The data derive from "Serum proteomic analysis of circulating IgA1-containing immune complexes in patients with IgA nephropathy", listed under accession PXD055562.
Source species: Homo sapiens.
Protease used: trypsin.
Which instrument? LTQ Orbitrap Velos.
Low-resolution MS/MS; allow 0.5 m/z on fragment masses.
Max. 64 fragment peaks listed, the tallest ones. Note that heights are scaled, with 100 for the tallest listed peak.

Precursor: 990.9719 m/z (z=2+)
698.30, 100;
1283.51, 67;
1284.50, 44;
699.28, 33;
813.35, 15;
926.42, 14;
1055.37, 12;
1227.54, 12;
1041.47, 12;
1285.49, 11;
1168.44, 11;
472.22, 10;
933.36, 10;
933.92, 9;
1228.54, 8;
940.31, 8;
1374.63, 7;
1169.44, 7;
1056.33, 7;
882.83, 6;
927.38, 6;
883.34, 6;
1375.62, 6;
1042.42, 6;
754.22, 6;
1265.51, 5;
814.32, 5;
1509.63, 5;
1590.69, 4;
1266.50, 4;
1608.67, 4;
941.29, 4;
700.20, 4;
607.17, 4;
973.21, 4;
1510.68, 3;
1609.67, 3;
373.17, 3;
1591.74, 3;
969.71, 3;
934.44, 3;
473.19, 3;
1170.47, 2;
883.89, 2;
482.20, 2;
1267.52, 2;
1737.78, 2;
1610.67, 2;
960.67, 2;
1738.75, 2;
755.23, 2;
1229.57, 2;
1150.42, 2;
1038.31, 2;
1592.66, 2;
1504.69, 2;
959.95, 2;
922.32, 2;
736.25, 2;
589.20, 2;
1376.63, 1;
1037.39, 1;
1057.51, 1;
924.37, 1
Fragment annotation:
- 472.22: y4
- 698.30: y6
- 813.35: y7
- 926.42: y8
- 1041.47: y9
- 1227.54: y10
- 1374.63: y11
- 1737.78: y14
- 933.36: y15++
- 607.17: b5
- 754.22: b6
- 940.31: b7
- 1055.37: b8
- 1168.44: b9
- 1283.51: b10
- 1509.63: b12
- 1608.67: b13
- 882.83: b14++
- 589.20: b5-H2O
- 736.25: b6-H2O
- 922.32: b7-H2O
- 1037.39: b8-H2O
- 1038.31: b8-NH3
- 1150.42: b9-H2O
- 1265.51: b10-H2O
- 473.19: y4 13C
- 699.28: y6 13C
- 755.23: b6 13C
- 814.32: y7 13C
- 927.38: y8 13C
- 941.29: b7 13C
- 1042.42: y9 13C
- 1056.33: b8 13C
- 1169.44: b9 13C
- 1228.54: y10 13C
- 1284.50: b10 13C
- 1375.62: y11 13C
- 1510.68: b12 13C
- 1609.67: b13 13C
- 1738.75: y14 13C
Sequence: DKFSEFWDLDPEVRPT
ID confidence: confident
Formula: C91H129N21O29
Calculated monoisotopic mass: 1979.9265 Da
Mass error: +1.4 ppm
Explained intensity: 85%
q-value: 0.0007
Protein's organism: Homo sapiens